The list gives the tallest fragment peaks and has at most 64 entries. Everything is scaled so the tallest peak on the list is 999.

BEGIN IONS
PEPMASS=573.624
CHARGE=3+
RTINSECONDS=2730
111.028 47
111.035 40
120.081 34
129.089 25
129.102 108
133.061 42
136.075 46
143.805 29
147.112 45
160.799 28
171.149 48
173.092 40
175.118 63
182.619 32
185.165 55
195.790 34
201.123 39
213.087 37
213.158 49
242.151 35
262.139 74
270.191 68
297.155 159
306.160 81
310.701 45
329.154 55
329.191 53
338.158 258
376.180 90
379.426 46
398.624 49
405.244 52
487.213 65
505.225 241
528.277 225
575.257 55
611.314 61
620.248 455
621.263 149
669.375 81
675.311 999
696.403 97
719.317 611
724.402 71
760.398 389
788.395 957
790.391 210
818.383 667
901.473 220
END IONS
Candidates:
  RLEEM[Oxidation]LIVVDENDK (prob. 99%)
Elemental formula: C72H123N19O27S; Monoisotopic mass: 1717.8557 Da; Bond coverage: 11 of 13; Protein's organism: Homo sapiens; Precursor neutral mass: 1717.850 Da
Annotation:
ion	m/z
y1	147.112
y2	262.139
y3	376.180
y4	505.225
y5	620.248
y6	719.317
y7	818.383
b2	270.191
b4	528.277
b5	675.311
b5 2+	338.158
b6	788.395
b7	901.473
y1-H2O	129.102
y4-H2O	487.213
b5-CH4SO	611.314
b5-H2O 2+	329.154
a6	760.398
internal-IV-CO	185.165
internal-IV	213.158

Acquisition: Derived from Homo sapiens. Fragmentation was done with HCD.